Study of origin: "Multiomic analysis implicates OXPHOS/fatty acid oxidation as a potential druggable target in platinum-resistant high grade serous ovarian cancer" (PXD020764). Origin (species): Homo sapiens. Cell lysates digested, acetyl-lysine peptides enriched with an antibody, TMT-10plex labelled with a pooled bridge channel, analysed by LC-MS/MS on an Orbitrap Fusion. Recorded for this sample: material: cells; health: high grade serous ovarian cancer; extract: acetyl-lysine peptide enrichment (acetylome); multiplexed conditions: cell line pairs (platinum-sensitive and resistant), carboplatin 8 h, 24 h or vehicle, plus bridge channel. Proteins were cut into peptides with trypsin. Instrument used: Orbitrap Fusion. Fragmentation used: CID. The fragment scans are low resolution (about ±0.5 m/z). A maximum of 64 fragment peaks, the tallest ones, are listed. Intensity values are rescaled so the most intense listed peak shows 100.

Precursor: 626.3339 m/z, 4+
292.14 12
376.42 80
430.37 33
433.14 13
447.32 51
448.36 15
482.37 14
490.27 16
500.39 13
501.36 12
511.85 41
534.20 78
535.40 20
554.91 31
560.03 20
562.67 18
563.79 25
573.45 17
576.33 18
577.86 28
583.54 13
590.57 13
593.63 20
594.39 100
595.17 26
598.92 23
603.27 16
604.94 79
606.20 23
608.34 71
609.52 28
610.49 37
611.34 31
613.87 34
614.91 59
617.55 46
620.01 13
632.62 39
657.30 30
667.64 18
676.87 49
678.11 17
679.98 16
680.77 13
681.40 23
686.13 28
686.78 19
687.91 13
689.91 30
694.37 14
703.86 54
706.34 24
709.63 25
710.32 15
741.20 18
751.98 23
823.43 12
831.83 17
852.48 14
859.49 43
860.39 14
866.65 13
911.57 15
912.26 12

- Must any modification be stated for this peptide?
  Yes, this peptide has a TMT 6/10/11-plex tag on the N-terminus, acetylation on K6, carbamidomethylation on C14 and a TMT 6/10/11-plex tag on K18.

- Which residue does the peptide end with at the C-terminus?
  Residue: lysine (K).

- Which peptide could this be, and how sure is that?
  - (+229.16)-FGIAAK(+42.01)YQIDPDAC(+57.02)FSAK(+229.16) (prob. 99%)

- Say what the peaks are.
  376.42 (y1), 447.32 (y2), 534.20 (y3), 681.40 (y4), 676.87 (y10++), 741.20 (y11++), 859.49 (b6), 511.85 (b7++), 632.62 (b9++), 689.91 (b10++), 911.57 (b14++), 448.36 (y2 isotope), 860.39 (b6 isotope)

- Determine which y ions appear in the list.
  y1, y2, y3, y4, y10 and y11.

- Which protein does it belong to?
  Non-selective voltage-gated ion channel VDAC1 (VDAC1, P21796), residues 219 to 236.

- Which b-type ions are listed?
  b6, b7, b9, b10 and b14.

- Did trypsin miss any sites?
  There are none.